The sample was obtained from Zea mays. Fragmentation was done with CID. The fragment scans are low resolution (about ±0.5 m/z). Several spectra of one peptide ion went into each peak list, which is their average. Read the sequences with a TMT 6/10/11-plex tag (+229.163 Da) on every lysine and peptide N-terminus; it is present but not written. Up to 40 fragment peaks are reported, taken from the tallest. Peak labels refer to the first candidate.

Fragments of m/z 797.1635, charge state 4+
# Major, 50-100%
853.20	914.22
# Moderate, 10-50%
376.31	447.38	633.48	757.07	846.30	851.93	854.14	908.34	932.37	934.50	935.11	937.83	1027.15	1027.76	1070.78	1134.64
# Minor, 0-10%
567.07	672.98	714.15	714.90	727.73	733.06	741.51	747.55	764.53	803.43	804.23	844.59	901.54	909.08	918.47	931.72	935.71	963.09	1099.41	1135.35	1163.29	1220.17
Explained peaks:
| m/z | ion |
|---|---|
| 376.31 | y1 |
| 447.38 | y2 |
| 567.07 | b9++ |
| 633.48 | y3 |
| 672.98 | b11++ |
| 741.51 | y12++ |
| 747.55 | y4 |
| 803.43 | b13++ |
| 853.20 | b14++ |
| 901.54 | y6-NH3 |
| 918.47 | y6 |
| 934.50 | b15++ |
| 963.09 | b16++ |
| 1027.15 | b17++ |
| 1027.76 | y17++ |
| 1070.78 | b18++ |
| 1099.41 | b19++ |
| 1134.64 | b20++ |
| 1163.29 | b21++ |
| 1220.17 | b22++ |
Ranked matches:
  AGPFGGIFRPDNFVYGQSGAGNNWAK | 99%
Monoisotopic mass: 3184.6248 Da
Backbone bonds with an ion: 15 of 25
Stretches of unproven order: A1-R9, P10-D11, N12-F13